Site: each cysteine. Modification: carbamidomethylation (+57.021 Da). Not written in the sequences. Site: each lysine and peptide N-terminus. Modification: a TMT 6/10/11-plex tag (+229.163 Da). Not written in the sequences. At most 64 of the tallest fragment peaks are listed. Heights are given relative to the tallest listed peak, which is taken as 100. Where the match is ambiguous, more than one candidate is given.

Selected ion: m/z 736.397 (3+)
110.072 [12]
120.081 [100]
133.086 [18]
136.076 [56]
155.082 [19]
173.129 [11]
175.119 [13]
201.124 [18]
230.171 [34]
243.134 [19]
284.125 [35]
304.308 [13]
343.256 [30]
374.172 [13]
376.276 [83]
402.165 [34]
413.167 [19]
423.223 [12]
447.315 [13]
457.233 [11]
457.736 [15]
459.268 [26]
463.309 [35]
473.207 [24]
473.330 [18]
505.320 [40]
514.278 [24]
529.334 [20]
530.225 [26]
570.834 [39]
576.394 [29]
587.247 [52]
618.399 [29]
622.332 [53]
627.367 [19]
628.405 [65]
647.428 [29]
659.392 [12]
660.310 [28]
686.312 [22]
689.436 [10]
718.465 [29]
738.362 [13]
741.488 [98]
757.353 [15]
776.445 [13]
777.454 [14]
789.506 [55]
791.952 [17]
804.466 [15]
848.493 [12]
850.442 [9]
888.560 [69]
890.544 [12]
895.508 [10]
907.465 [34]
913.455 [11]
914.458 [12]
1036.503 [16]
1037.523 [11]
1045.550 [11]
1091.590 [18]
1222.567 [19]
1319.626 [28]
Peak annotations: 175.119: y1 +R; 459.268: y5; 622.332: y6 +Y; 850.442: y8 +LD; 907.465: y9 +G; 1036.503: y10 +E; 1222.567: y12 +GE; 1319.626: y13 +P; 660.310: y13++; 343.256: b1 +L; 529.334: b2 +W; 628.405: b3 +V; 741.488: b4 +I; 888.560: b5 +F; 284.125: PGE internal; 413.167: PGEE internal; 120.081: imm(F); 136.076: imm(Y); 230.171: tag ion
Leading candidate: LWVIFPGEEGLDYGGVAR
Conf.: 99%
Modified residues: only the fixed ones
Calculated monoisotopic mass: 2206.1625 Da
Protein: E3 ubiquitin-protein ligase (Itch, A0A0G2K9T1)
Position in protein: 538-555
Organism: Rattus norvegicus

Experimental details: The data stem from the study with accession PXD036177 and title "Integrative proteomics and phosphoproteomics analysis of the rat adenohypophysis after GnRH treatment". Sample organism: Rattus norvegicus. The proteins had been digested by trypsin. Precursors were fragmented using HCD; instrument: Q Exactive HF.